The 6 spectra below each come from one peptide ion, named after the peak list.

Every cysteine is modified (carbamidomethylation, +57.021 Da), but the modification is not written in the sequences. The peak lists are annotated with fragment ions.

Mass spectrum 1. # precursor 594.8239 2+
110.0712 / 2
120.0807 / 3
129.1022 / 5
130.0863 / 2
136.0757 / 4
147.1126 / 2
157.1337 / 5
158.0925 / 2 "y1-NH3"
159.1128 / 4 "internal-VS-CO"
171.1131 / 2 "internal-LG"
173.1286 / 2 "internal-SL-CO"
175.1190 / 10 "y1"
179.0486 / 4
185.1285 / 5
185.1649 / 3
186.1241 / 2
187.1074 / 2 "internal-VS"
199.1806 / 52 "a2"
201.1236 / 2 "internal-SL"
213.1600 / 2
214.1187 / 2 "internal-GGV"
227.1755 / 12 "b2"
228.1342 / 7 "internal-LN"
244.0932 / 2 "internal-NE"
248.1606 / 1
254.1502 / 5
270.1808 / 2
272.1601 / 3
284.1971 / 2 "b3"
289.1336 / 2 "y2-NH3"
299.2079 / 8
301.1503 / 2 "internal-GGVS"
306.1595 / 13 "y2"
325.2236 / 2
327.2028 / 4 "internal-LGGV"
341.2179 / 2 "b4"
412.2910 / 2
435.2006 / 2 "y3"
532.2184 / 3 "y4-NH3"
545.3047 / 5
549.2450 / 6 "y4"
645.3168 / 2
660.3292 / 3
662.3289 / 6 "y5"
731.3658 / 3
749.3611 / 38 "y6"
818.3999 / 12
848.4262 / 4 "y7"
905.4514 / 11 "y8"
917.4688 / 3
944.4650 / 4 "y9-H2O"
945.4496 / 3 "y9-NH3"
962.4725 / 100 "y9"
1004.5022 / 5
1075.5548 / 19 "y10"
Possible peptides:
1) ILGGVSLNEMR: 99%

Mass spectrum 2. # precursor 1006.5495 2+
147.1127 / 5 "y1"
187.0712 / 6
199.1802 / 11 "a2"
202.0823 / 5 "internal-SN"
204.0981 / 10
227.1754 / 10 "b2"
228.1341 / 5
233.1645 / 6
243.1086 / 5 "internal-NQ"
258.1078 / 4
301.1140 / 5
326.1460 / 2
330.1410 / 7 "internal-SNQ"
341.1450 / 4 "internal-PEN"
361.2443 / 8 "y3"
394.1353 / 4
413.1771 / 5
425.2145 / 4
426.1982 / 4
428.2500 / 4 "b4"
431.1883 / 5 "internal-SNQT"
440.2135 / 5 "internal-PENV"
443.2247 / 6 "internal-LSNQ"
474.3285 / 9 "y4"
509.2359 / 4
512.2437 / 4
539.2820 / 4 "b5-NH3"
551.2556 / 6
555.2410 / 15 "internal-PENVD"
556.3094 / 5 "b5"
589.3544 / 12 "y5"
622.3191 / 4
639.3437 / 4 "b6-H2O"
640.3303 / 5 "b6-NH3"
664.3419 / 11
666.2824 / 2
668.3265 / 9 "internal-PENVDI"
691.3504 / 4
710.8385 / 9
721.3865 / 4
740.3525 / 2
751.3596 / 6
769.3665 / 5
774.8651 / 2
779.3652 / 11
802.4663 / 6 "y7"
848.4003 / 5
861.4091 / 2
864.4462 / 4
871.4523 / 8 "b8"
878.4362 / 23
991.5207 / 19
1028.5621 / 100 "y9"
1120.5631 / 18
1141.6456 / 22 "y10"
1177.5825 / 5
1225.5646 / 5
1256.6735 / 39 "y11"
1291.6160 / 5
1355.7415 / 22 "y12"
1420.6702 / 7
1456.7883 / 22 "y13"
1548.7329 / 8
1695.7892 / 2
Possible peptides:
1) ILSNQTVDIPENVDITLK: 99%

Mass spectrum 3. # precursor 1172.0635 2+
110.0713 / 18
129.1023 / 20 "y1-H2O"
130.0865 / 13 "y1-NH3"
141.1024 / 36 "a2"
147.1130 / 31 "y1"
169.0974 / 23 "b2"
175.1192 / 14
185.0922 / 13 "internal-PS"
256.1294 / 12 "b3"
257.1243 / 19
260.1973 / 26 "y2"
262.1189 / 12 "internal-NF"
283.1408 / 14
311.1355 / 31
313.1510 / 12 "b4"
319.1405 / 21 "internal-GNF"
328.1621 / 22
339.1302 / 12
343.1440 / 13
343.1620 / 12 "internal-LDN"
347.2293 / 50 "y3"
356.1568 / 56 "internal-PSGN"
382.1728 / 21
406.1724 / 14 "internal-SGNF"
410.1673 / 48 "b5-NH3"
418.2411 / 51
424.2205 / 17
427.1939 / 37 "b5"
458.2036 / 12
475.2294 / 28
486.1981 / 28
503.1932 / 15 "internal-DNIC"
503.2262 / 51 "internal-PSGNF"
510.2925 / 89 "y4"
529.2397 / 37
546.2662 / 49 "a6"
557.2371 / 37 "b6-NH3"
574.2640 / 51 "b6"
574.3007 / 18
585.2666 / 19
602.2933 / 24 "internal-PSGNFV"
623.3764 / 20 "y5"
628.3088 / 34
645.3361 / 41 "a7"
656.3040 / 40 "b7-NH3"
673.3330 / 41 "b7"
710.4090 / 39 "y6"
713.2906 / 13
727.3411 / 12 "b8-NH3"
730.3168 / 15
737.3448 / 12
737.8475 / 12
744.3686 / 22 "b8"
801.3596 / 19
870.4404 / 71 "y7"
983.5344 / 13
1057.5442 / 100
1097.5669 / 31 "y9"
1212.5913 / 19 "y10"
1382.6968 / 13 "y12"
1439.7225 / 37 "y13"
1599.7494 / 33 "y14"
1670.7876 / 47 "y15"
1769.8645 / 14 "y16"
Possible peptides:
1) APSGNFVACGGLDNICSIYSLK: 99%

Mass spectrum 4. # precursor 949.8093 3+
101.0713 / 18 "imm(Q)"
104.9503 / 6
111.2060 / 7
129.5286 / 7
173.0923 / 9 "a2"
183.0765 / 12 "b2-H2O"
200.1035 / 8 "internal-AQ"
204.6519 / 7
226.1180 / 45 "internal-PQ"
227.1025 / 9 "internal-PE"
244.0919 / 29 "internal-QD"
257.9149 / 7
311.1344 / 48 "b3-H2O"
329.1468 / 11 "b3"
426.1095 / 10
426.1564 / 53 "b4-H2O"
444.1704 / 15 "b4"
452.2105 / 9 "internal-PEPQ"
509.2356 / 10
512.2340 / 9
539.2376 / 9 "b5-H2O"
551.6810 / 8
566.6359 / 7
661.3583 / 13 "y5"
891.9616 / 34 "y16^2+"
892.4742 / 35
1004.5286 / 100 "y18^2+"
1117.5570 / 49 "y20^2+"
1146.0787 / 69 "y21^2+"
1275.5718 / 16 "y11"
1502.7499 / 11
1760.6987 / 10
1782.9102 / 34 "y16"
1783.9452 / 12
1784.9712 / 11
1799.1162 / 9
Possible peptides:
1) EAQDLGPEPQPALLLGQQEGDRTKEQ: 90%

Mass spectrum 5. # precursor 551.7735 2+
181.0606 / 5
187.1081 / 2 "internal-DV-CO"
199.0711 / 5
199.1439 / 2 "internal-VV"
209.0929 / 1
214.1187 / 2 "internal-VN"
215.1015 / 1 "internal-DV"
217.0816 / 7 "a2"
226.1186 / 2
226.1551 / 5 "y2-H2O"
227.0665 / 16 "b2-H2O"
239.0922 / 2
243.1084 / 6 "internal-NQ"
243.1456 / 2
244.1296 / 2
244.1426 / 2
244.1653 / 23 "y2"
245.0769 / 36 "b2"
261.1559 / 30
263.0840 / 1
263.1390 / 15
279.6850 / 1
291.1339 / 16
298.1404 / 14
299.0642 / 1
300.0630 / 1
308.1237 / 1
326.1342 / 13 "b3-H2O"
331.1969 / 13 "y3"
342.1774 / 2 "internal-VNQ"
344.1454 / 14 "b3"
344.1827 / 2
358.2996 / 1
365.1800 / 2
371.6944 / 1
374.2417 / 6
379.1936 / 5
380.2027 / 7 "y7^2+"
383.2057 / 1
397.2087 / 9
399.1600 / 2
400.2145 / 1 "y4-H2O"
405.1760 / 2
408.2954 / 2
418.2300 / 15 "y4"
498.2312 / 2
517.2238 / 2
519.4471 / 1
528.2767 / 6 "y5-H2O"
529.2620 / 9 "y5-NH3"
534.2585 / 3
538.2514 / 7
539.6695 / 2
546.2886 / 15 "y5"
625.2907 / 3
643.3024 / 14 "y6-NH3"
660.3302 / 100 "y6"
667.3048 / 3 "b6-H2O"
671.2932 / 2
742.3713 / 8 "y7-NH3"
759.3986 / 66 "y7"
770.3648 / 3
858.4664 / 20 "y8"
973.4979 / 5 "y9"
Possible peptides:
1) EDVVNQSSPK: 99%

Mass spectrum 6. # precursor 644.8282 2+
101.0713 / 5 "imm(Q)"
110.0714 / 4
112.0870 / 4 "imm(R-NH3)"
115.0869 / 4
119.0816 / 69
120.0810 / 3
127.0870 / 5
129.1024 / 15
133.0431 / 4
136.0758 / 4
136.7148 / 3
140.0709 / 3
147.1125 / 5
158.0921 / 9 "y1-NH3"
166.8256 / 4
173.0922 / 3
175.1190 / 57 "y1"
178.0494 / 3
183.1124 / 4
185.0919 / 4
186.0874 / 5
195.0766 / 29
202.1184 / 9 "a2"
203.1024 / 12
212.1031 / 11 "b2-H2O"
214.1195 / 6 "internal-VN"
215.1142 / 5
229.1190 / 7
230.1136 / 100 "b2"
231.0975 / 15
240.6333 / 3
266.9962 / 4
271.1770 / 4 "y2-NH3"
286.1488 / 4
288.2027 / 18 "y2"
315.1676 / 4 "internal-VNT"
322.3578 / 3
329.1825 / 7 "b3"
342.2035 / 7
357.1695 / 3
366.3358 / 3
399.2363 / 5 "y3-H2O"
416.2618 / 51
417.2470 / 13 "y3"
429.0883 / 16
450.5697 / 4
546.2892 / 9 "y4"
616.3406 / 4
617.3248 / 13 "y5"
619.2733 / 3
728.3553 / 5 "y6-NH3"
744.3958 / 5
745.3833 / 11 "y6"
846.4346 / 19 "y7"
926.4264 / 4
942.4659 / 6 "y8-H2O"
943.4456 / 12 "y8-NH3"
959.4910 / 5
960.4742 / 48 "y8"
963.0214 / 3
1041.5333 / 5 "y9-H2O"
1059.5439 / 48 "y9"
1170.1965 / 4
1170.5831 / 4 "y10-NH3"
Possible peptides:
1) TQVNTQAEQ[+0.9840]LR: 99%

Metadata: Sample organism: Homo sapiens. Acquired with HCD fragmentation.